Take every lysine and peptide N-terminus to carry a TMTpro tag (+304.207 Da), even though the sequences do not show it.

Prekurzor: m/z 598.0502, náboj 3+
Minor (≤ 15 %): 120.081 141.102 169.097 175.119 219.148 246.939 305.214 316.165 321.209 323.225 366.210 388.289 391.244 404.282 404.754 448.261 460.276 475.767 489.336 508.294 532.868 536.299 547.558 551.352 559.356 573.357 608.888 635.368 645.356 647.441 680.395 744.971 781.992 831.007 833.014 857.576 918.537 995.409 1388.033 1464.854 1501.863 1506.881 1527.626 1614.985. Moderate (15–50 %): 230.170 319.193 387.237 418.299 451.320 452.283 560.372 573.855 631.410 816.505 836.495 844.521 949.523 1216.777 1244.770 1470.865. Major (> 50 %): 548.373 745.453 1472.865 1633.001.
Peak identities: 451.32 -> y1 +K; 548.37 -> y2 +P; 647.44 -> y3 +V; 857.58 -> y5 +PL; 452.28 -> b1 +F; 551.35 -> b2 +V; 680.40 -> b3 +E; 836.50 -> b4 +R; 573.36 -> b7++ +VPL; 1244.77 -> b8 +V; 918.54 -> b5-NH3; 508.29 -> b6-NH3++; 1216.78 -> a8; 120.08 -> imm. F; 305.21 -> cleaved tag
Candidate: FVERVPLVPK, probability 99%
Modifications: only the fixed ones | Formula: C73[13C]14H144N16[15N]4O19 | Theoretical neutral mass: 1791.1268 Da | Error: +1.1 ppm | Intensity explained: 30% | Bond coverage: 8 of 9 | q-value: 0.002 | Protein match: Large ribosomal subunit protein uL16m (Mrpl16, Q99N93) | Protein positions: 52-61 | Residues whose order the peaks leave open: P6-L7

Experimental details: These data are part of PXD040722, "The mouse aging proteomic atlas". Taxon: Mus musculus. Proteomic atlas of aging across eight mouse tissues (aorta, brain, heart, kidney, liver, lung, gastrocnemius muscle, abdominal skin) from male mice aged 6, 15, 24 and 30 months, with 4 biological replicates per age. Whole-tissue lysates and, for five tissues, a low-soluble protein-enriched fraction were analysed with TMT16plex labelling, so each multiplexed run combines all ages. Experimental condition: strain: C57BL/6J; genotype: wild type; mixed in run: ages 6, 15, 24 and 30 months. Proteolytic enzyme: trypsin. The mass spectrometer was Orbitrap Fusion Lumos.